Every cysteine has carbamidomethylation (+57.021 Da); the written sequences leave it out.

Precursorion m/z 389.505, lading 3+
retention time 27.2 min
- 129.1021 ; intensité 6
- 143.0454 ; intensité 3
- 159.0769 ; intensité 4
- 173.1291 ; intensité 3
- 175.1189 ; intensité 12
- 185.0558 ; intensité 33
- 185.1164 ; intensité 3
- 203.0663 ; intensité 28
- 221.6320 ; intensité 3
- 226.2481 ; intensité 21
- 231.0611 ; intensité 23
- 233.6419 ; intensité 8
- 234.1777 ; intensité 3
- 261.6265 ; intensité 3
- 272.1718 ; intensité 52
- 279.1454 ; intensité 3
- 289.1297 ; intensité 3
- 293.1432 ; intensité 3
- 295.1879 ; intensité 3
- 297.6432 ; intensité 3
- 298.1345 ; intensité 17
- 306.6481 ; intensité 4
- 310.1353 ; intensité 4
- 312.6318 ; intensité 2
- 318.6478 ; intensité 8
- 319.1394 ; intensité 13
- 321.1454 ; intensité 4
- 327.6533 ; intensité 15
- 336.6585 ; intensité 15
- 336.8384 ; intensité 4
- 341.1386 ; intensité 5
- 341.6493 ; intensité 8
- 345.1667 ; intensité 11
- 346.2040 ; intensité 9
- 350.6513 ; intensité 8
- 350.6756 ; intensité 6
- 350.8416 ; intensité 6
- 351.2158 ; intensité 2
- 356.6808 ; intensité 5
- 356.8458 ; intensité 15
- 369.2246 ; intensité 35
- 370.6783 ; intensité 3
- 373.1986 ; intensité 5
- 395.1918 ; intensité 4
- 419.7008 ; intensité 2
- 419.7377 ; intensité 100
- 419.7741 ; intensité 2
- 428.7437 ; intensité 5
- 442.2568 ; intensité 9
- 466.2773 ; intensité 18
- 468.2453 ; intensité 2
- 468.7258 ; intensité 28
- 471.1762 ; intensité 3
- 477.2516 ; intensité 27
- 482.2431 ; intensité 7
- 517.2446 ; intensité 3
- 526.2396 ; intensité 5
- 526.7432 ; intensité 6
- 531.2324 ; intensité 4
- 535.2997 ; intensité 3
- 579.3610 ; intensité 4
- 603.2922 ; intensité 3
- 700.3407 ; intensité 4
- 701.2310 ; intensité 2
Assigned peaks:
175.1189 y1 +R
272.1718 y2 +P
369.2246 y3 +P
185.1164 y3++
466.2773 y4 +P
233.6419 y4++
395.1918 y6++ +RS[+79.9663]
468.7258 y7++ +F
526.2396 y8++ +D
231.0611 b2 +DD
701.2310 b5 +FRS[+79.9663]
351.2158 y3-H2O
535.2997 y5-H3PO4
346.2040 y6-H3PO4++
419.7377 y7-H3PO4++
477.2516 y8-H3PO4++
203.0663 a2
356.8458 p-H3PO4+++
471.1762 internal FRS[+79.9663]
526.7432 y8++ M+1
ID: DDFRS[+79.9663]PPPR [0.99]
Modified residues: phosphorylation on S5
Chemical formula: C47H72N15O18P
Share of listed intensity explained: 57%
Bond coverage: 7 of 8
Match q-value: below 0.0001
Neutral mass: 1165.493 Da
Order not fixed by the main ion series: R4-S5

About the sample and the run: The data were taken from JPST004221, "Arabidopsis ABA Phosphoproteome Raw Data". In terms of species, the sample is from Arabidopsis thaliana. Sample details: strain: Col-0; genotype: wild type; material: shoot; treatment: abscisic acid (ABA); dose: 50 µM; time: 90 min; extract: phosphopeptide enrichment (HAMMOC). The digesting enzyme was trypsin. Instrument: Q Exactive (fragmentation by HCD).